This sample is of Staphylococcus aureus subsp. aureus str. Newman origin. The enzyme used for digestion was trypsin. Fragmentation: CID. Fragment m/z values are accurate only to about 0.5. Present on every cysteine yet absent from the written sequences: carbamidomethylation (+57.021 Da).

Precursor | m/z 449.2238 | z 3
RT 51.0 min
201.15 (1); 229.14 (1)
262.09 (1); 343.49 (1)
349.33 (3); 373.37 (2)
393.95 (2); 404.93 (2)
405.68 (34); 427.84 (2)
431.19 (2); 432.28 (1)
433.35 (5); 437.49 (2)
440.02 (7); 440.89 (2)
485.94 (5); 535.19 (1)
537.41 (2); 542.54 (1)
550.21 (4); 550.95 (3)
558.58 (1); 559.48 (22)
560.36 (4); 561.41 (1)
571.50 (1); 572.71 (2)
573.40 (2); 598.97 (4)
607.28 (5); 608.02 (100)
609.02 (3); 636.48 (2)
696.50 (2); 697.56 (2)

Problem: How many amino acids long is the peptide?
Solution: It contains 12 residues.

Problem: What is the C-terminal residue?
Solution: The residue is lysine (K).

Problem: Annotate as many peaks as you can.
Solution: y11^2+ at 608.02; y11^3+ at 405.68; y10^2+ at 559.48; y9^2+ at 485.94; y8-H2O^2+ at 433.35; b5 at 550.21; y11-H2O^2+ at 598.97; y6^2+ at 349.33; y10^3+ at 373.37; y6 at 697.56

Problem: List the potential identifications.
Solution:
* MPFSSVHDAQVK: 99%

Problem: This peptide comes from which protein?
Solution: Uncharacterized protein (NWMN_2376, A0A0H3KIR9), residues 59 to 70.

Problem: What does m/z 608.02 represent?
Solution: The identity of the m/z 608.02 peak is y11^2+: the last 11 residues (PFSSVHDAQVK), charge 2+.

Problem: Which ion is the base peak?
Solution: That's y11^2+ at m/z 608.02, in other words the last 11 residues (PFSSVHDAQVK), charge 2+.

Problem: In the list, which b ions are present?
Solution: b5.